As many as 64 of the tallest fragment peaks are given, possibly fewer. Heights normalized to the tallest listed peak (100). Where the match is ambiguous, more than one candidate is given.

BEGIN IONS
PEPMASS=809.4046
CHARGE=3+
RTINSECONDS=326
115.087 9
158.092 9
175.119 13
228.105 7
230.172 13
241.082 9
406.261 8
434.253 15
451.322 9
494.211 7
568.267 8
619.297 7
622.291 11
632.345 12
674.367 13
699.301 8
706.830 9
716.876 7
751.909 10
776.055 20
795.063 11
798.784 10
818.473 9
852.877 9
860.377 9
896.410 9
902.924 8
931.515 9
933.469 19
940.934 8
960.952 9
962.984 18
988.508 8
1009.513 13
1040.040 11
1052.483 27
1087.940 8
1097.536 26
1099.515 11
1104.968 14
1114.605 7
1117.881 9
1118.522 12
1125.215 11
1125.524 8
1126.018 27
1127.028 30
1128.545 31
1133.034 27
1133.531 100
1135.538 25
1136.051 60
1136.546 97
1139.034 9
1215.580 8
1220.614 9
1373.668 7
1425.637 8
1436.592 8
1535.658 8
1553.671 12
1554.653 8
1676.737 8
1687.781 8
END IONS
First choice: [TMTpro]-ELGLREENEGVYNGSWGGR (prob. 90%)
Modified residues: a TMTpro tag on the N-terminus | Calculated monoisotopic mass: 2425.1947 Da | Bonds covered: 6 of 18 | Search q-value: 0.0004 | Protein match: Alpha-aminoadipic semialdehyde dehydrogenase (ALDH7A1, P49419) | Protein positions: 44-62 | Residues whose order the peaks leave open: L2-R5, E6-E9, G10-V11, Y12-N13, G14-G18
Peak labels: y1-17 = 158.092 | y1 = 175.119 | a1 = 406.261 | b1 = 434.253 | y6 = 619.297 | y8 = 896.410 | y16-18^2 = 902.924 | y10 = 1052.483 | b7-17 = 1114.605 | y14-18 = 1535.658 | y14 = 1553.671

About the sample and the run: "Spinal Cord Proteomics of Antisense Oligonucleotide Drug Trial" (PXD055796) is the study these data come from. Taxonomy: Homo sapiens. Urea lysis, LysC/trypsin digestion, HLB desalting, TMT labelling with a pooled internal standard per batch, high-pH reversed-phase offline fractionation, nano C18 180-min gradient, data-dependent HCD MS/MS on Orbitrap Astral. Sample conditions: run type: fraction series; material: spinal cord tissue; extract: high-pH reversed-phase peptide fraction; fraction: 54. The digesting enzyme was trypsin. The instrument was Orbitrap Astral, and the fragmentation method was HCD.